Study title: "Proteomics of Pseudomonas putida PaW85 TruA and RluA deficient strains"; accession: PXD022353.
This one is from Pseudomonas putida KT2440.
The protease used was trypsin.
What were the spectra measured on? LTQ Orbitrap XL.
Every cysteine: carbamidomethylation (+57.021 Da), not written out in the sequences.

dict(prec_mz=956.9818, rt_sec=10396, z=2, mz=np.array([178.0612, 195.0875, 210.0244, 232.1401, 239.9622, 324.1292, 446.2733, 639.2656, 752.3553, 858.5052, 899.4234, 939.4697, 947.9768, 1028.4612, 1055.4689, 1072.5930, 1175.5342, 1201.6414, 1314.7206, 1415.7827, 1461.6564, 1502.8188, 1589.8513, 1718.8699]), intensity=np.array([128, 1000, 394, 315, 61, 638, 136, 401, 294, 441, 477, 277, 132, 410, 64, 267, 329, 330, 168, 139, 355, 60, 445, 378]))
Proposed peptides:
- GHESSTLEDVGLEIGLTR - very strong, 99%
Chemical formula: C80H133N23O31
Theoretical neutral mass: 1911.9538 Da
Precursor error: -2.5 ppm
Bond coverage: 9 of 17
Taxon: Pseudomonas putida
Fragment ions:
ion	m/z
b_2	195.0875
b_3	324.1292
y_4	446.2733
y_8	858.5052
precursor-18(2+)	947.9768
b_10	1055.4689
y_10	1072.5930
y_11	1201.6414
y_12	1314.7206
y_13	1415.7827
y_14	1502.8188
y_15	1589.8513
y_16	1718.8699